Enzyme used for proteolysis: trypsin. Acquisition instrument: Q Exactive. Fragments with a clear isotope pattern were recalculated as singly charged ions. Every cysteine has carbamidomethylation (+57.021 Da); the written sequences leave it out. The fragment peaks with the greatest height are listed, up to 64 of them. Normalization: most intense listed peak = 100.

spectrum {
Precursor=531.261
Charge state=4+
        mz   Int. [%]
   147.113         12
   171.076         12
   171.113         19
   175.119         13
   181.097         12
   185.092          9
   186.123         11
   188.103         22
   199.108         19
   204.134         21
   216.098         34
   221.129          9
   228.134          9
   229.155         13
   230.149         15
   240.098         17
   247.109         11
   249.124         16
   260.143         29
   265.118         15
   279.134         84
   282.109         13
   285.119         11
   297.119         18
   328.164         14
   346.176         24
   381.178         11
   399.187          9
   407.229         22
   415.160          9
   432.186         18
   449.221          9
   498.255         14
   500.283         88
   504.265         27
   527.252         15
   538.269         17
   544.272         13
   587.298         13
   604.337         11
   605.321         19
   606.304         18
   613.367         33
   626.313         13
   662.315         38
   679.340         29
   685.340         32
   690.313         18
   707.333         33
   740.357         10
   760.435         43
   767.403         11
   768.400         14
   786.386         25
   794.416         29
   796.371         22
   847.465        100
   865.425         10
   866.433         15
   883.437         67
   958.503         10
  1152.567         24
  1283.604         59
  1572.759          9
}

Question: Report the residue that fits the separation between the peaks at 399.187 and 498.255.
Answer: With a residue mass of 99.068, valine (V) matches the gap of 99.068.

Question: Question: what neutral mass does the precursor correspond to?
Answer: 2121.015 Da [(m/z − 1.00728) × 4].

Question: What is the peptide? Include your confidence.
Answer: DPSVVQNVMDDKPHQLDGK
Match confidence: 0.99

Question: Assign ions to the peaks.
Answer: 147.113: y(1), 185.092: a(2), 186.123: y(2)-H2O, 204.134: y(2), 282.109: b(3)-H2O, 381.178: b(4)-H2O, 399.187: b(4), 498.255: b(5), 626.313: b(6), 740.357: b(7), 794.416: y(7), 1152.567: y(10), 1283.604: y(11)

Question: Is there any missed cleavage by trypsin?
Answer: Missed cleavages: none.

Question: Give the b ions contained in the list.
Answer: b4, b5, b6 and b7.

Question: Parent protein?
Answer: RRM domain-containing protein (NEMVEDRAFT_v1g129799, A7SSE1), residues 51 to 69; the same sequence is also encoded elsewhere (other genes: 1).